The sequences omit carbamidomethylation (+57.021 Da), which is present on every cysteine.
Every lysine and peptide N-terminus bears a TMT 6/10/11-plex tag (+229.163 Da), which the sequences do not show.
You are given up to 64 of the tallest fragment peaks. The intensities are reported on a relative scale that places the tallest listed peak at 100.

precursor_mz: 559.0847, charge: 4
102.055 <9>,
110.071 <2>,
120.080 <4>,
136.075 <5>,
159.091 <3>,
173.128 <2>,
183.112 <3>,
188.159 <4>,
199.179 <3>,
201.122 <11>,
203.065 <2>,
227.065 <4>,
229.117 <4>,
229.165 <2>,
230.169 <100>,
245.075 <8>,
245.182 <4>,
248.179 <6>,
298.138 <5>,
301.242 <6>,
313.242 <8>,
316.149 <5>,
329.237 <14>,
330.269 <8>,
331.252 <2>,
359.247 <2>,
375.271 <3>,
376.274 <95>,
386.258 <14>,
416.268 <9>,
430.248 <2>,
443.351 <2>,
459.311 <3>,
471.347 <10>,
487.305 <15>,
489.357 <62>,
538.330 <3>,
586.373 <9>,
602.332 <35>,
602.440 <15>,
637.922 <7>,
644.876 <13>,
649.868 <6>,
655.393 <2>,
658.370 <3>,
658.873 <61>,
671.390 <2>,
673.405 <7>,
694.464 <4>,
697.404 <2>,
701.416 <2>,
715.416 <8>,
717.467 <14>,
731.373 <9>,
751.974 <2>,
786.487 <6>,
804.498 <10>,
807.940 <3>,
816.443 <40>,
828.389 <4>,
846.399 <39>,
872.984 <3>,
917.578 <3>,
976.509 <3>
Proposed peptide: VSADEDLKLSDLLK (prob. 99%)
Precursor mass error: -4.0 ppm | Cleavages seen: 13 of 13 | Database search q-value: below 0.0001 | From protein: Sorting nexin-6 (Snx6, Q6P8X1) | Location: 284-297 | Precursor neutral mass: 2232.310 Da | Order not fixed by the main ion series: none
Ions assigned:
* 230.169 = tag ion
* 376.274 = y1
* 489.357 = y2
* 658.873 = b8^2
* 816.443 = b11^2
* 846.399 = b6
* 602.332 = b4
* 487.305 = b3
* 602.440 = y3
* 329.237 = b1
* 717.467 = y4
* 201.122 = LS internal
* 471.347 = y2-H2O
* 804.498 = y5
* 416.268 = b2
* 102.055 = imm E
* 731.373 = b5
* 586.373 = DLK internal
* 245.075 = DE internal
* 715.416 = b9^2
* 673.405 = KLSD internal
* 637.922 = y7^2
* 786.487 = y5-H2O
* 301.242 = a1
* 649.868 = b8-H2O^2
* 316.149 = LSD internal
* 298.138 = LSD-H2O internal
* 245.182 = y2^2
* 229.117 = DL internal
* 828.389 = b6-H2O
* 227.065 = DE-H2O internal
* 694.464 = y8^2
* 459.311 = a3
* 183.112 = LS-H2O internal
* 917.578 = y6
* 872.984 = b12^2
* 173.128 = LS-CO internal
* 359.247 = y1-NH3
* 203.065 = SD internal
* 751.974 = y9^2

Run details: The origin of the sample is Mus musculus. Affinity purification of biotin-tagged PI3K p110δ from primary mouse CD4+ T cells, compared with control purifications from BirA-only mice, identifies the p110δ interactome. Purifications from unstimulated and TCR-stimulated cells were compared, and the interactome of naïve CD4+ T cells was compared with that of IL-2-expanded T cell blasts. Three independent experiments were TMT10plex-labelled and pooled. The protease used was trypsin. Setup: Q Exactive Plus, HCD.